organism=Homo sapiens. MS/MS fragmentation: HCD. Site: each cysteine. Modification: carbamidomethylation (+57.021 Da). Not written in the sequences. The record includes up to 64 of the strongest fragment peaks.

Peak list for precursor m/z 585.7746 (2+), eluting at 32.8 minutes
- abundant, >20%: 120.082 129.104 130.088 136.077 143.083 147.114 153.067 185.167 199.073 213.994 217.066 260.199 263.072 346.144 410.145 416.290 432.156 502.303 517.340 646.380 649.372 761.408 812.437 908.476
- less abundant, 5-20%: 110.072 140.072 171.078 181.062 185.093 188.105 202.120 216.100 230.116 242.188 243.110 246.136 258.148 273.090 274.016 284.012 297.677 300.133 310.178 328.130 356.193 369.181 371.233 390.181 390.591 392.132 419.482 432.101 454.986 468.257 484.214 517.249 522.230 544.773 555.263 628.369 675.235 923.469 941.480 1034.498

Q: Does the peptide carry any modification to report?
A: Yes. Modification entry: oxidation on M1.

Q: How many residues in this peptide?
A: Number of residues: 10.

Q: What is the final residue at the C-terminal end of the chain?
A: Lysine (K).

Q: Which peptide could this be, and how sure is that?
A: M[+15.9949]DFDETGVLK
Certainty: 99%

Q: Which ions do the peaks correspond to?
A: 120.082 is immonium F, 129.104 is y1-H2O, 130.088 is y1-NH3, 147.114 is y1, 199.073 is b2-CH4SO, 242.188 is y2-H2O, 258.148 is internal TGV, 260.199 is y2, 263.072 is b2, 346.144 is b3-CH4SO, 371.233 is internal TGVL, 392.132 is b3-H2O, 410.145 is b3, 416.290 is y4, 517.340 is y5, 628.369 is y6-H2O, 646.380 is y6, 761.408 is y7, 908.476 is y8

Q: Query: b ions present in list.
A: b2 and b3.

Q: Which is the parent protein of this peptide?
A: Cytosolic 5'-nucleotidase 3A (NT5C3A, Q9H0P0), residues 231 to 240.